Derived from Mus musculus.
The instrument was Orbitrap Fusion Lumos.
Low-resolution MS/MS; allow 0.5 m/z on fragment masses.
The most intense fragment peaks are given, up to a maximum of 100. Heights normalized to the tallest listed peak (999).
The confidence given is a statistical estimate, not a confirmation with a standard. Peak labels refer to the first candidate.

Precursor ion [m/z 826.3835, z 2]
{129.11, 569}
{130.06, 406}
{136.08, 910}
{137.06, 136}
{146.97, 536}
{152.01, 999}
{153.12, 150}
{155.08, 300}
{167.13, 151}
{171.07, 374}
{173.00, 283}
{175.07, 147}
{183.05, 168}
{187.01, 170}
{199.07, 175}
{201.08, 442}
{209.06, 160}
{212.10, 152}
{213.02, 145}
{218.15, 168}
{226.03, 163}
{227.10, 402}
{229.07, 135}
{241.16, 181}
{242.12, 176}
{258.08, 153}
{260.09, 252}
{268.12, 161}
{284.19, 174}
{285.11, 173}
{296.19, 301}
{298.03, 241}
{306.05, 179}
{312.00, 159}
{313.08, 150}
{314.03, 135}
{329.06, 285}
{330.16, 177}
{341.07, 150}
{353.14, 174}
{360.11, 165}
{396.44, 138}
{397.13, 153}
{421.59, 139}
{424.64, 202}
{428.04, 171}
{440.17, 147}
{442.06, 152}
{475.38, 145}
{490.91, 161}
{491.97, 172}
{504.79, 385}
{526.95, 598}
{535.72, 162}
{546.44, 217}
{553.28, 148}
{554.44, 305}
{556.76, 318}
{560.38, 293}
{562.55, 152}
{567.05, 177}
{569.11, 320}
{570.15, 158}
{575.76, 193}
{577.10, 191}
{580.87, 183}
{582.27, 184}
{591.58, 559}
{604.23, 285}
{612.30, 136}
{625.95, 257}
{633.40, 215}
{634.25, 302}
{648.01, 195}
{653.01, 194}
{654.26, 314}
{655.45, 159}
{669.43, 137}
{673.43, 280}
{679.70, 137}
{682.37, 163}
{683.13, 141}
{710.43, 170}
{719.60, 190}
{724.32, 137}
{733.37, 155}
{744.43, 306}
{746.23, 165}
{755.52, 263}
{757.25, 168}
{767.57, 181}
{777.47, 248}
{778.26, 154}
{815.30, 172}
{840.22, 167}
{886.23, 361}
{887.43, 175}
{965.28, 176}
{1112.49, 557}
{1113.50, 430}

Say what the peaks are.
146.97 y1
218.15 y2
475.38 y5
604.23 y6
201.08 b2
442.06 b5
129.11 y1-H2O
673.43 y7-H3PO4
744.43 y8-H3PO4
815.30 y9-H3PO4
886.23 y10-H3PO4
1112.49 y12-H3PO4
556.76 y12-H3PO4(2+)
183.05 b2-H2O
296.19 b3-H2O
353.14 b4-H2O
173.00 a2
777.47 p-H3PO4(2+)
887.43 y10-H3PO4 M+1

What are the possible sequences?
EALGAPEAAAS(ph)EGTVAK (95%)

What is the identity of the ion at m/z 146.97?
Identity of m/z 146.97: y1 - the last residue (K), charge 1+.